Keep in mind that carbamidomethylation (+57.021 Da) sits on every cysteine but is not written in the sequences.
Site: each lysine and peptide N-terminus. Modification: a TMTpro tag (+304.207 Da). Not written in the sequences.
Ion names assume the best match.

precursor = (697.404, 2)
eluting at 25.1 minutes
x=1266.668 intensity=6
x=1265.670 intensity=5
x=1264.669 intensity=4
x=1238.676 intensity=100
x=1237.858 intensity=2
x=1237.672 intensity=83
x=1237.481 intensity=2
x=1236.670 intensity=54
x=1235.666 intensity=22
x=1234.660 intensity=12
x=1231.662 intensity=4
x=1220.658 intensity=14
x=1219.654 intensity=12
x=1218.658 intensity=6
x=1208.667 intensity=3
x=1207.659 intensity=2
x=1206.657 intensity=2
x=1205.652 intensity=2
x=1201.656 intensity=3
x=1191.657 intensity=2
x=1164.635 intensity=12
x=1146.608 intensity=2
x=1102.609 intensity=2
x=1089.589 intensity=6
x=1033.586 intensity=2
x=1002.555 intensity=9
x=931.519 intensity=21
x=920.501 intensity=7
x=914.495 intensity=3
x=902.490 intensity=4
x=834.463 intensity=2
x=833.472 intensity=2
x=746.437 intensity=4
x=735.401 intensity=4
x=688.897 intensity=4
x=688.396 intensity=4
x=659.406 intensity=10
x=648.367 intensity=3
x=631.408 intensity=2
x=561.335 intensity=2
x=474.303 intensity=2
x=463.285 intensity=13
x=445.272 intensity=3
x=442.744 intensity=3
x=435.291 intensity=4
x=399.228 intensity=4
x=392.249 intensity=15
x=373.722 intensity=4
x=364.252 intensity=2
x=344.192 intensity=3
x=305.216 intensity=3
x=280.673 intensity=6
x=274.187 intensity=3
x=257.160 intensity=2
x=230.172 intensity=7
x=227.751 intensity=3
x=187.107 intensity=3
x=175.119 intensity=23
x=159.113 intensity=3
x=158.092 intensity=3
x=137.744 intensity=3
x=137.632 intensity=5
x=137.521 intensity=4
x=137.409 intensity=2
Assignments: 175.119 -> y1 | 274.187 -> y2 | 474.303 -> y4 | 561.335 -> y5 | 648.367 -> y6 | 735.401 -> y7 | 834.463 -> y8 | 931.519 -> y9 | 1002.555 -> y10 | 392.249 -> b1 | 463.285 -> b2 | 659.406 -> b4 | 746.437 -> b5 | 833.472 -> b6 | 920.501 -> b7 | 1033.586 -> b8 | 158.092 -> y1-NH3 | 257.160 -> y2-NH3 | 344.192 -> y3-NH3 | 914.495 -> y9-NH3 | 445.272 -> b2-H2O | 902.490 -> b7-H2O | 1102.609 -> b9-H2O | 364.252 -> a1 | 435.291 -> a2 | 631.408 -> a4 | 688.396 -> precursor-H2O^2 | 305.216 -> tag ion | 688.897 -> precursor-H2O^2 isotope
Suggested sequence: SAPVSSSLSVR (0.99)
PTMs: only the fixed ones | Calculated monoisotopic mass: 1392.7897 Da | Share of listed intensity explained: 29% | Backbone bonds with an ion: 10 of 10 | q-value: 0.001 | Observed mass: 1392.793 Da | Peptide ends: one end was not made by the enzyme | Stretches of unproven order: none

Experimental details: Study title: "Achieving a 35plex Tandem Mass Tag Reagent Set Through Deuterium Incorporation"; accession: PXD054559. Sample organism: Homo sapiens. Recorded for this sample: material: cells. The proteins had been digested by trypsin. Fragmentation by HCD.